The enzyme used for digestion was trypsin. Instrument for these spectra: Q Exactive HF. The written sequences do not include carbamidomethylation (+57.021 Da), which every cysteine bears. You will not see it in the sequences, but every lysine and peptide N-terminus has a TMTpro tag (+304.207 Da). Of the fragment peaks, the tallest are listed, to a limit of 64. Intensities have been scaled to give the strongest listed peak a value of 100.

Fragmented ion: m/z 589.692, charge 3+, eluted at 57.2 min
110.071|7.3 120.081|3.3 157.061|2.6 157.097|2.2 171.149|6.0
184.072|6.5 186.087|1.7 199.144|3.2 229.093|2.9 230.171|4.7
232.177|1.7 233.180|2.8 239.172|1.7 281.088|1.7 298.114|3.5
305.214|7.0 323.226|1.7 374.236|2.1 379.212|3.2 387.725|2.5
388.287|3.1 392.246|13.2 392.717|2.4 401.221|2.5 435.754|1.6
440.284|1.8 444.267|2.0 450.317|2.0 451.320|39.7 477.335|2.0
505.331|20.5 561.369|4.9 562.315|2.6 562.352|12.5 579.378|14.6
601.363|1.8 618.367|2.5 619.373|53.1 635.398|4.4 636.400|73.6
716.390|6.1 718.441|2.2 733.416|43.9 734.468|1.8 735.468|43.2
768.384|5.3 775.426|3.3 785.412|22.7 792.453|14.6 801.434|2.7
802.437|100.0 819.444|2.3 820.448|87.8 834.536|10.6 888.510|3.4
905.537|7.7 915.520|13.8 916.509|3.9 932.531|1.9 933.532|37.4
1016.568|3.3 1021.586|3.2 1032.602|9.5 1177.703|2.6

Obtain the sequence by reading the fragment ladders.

In neutral form, the 3+ precursor at m/z 589.692 has a mass of 1766.054 Da.

The y series is read from the C-terminus and starts from water plus a proton (19.018):
y1 451.320: +432.302 = K(+304.21)
y2 579.378: +128.058 = Q
y3 636.400: +57.022 = G
y4 735.468: +99.068 = V
y5 834.536: +99.068 = V
What remains between the final y ion and the whole peptide (MH+)? 932.53 = a gap of unknown composition

b ions, from the N-terminus, starting at a proton (1.007):
b1 392.246: +391.239 = S with the terminal +304.21
b2 505.331: +113.085 = L/I
b3 619.373: +114.042 = N
b4 733.416: +114.043 = N
b5 820.448: +87.032 = S
b6 933.532: +113.084 = L/I
b7 1032.602: +99.070 = V

The peptide assignment is SINNSLVVGQK, for which the calculated mass is 1766.055 Da. The mass differences alone cannot distinguish L from I.

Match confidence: very strong
Fragment matches:
- int. VG, 157.097
- int. VV-CO, 171.149
- int. GQ, 186.087
- int. VV, 199.144
- int. NN, 229.093
- cleaved tag, 305.214
- b1, 392.246
- y1, 451.320
- a2, 477.335
- b2, 505.331
- y2-H2O, 561.369
- y2-NH3, 562.352
- y2, 579.378
- b3-H2O, 601.363
- b3, 619.373
- y3, 636.400
- b4-NH3, 716.390
- y4-NH3, 718.441
- b4, 733.416
- y4, 735.468
- a5, 792.453
- b5-H2O, 802.437
- b5, 820.448
- y5, 834.536
- a6, 905.537
- b6-H2O, 915.520
- b6-NH3, 916.509
- b6, 933.532
- b7, 1032.602